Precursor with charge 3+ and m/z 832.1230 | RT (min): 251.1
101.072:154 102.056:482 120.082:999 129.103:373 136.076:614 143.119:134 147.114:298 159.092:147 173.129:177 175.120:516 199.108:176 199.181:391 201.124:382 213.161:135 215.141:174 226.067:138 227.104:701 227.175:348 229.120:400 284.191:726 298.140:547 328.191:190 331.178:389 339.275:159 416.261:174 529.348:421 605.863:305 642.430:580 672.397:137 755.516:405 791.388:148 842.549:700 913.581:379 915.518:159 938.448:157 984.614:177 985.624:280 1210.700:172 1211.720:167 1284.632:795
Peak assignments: {"175.120": "y(1) +R", "416.261": "y(3) +QL", "529.348": "y(4) +L", "642.430": "y(5) +L", "755.516": "y(6) +L", "842.549": "y(7) +S", "913.581": "y(8) +A", "984.614": "y(9) +A", "1210.700": "y(11) +PE", "605.863": "y(11)^2", "229.120": "b(2) +LD", "1284.632": "b(10)", "791.388": "b(13)^2 +PEA", "201.124": "a(2)", "199.108": "internal-EP-CO", "199.181": "internal-LL-CO", "215.141": "internal-TL", "227.104": "internal-EP", "227.175": "internal-LL", "298.140": "internal-PEA", "101.072": "immonium Q", "102.056": "immonium E", "120.082": "immonium F", "159.092": "immonium W"}
Candidate sequences:
- LDEWLHFTLEPEAASLLLQLR (confidence 0.99)
Modified residues: none
Explained intensity: 70%
Cleavages seen: 10 of 20
Source protein: 3'-5' RNA helicase YTHDC2 (YTHDC2, Q9H6S0)
Organism: Homo sapiens
Precursor neutral mass: 2493.347 Da
Order not fixed by the main ion series: L1-D2, E3-E10, P11-E12, Q19-L20

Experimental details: Taxonomy: Homo sapiens. The sample: material: cell line; clinical group: cervical cancer; strain: ME180. The peptides result from digestion with trypsin. Fragmentation by HCD.